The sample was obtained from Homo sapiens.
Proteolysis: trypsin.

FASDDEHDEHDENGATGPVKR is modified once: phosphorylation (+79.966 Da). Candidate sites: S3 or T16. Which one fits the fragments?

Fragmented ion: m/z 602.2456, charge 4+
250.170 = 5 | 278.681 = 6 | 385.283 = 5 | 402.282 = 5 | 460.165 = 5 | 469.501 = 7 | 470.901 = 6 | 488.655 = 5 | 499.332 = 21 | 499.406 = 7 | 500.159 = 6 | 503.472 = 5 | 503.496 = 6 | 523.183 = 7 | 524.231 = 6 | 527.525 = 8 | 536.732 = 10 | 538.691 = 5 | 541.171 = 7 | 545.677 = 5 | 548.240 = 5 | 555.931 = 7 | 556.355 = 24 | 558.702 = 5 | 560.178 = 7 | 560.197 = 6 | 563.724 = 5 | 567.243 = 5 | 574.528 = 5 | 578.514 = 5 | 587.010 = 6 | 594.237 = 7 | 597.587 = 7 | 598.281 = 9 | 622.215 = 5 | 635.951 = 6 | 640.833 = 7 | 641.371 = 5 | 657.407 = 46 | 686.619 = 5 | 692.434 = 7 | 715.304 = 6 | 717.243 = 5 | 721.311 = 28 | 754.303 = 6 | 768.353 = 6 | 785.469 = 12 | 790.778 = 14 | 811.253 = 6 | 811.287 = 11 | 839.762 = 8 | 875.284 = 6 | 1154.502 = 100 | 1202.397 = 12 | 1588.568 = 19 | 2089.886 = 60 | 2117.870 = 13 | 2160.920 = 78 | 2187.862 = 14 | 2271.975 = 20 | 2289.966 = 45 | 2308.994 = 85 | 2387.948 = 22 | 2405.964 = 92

The site is S3, that is, FAS(+79.97)DDEHDEHDENGATGPVKR. What is seen for y6 at 657.407, y8 at 785.469 and b14 2+ at 839.762 fits S3 and does not fit T16.

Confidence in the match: near certain, 99%
What each peak is: 250.170 y4 2+, 278.681 y5 2+, 402.282 y3, 499.332 y4, 541.171 b13 3+, 556.355 y5, 560.178 b14 3+, 635.951 y17 3+, 657.407 y6, 785.469 y8, 790.778 b14-H3PO4 2+, 811.253 b13 2+, 839.762 b14 2+, 875.284 b15 2+, 2089.886 y19-H3PO4, 2160.920 y20-H3PO4, 2187.862 y19, 2405.964 parent